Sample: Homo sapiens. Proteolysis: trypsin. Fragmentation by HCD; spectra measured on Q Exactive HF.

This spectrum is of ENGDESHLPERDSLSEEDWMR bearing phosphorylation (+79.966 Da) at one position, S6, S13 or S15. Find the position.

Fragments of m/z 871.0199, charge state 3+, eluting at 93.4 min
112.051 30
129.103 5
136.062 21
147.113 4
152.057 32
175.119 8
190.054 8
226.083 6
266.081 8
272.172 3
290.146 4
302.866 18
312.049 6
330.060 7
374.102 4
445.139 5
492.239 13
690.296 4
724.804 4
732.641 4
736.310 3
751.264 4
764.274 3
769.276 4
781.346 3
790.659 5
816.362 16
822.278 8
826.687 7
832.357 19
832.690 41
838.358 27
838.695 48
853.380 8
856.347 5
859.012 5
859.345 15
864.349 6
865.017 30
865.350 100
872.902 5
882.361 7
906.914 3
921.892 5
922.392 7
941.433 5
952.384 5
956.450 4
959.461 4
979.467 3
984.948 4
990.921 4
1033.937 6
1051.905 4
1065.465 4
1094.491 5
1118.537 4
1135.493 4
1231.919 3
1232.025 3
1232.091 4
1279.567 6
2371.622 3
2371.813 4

y7 at 952.384 and y8 at 1065.465 can be matched with the modification on S13, but not with it on S15. A fit to b12^2 at 690.296, b8 at 882.361 and y14^2 at 921.892 is obtained with S13 and not with S6. The location is S13: ENGDESHLPERDS[Phospho]LSEEDWMR.

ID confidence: 0.99
Interpreted peaks: 175.12: y1 +R, 492.24: y3 +WM, 736.31: y5 +ED, 865.35: y6 +E, 952.38: y7 +S, 1065.47: y8 +L, 921.89: y14^2, 1033.94: y16^2 +SH, 769.28: b7, 882.36: b8 +L, 690.30: b12^2, 816.36: y13-H3PO4^2, 856.35: y13-H2O^2, 872.90: y14-H3PO4^2, 941.43: y15-H3PO4^2, 984.95: y16-H3PO4^2, 1135.49: y19-H3PO4^2, 226.08: b2-H2O, 751.26: b7-H2O, 864.35: b8-H2O, 724.80: b13-H3PO4^2, 781.35: b14-H3PO4^2, 1051.91: b18-NH3^2, 838.36: precursor-H3PO4^3, 865.02: precursor-H2O^3, 838.70: precursor-H3PO4^3 M+1, 922.39: y14^2 M+1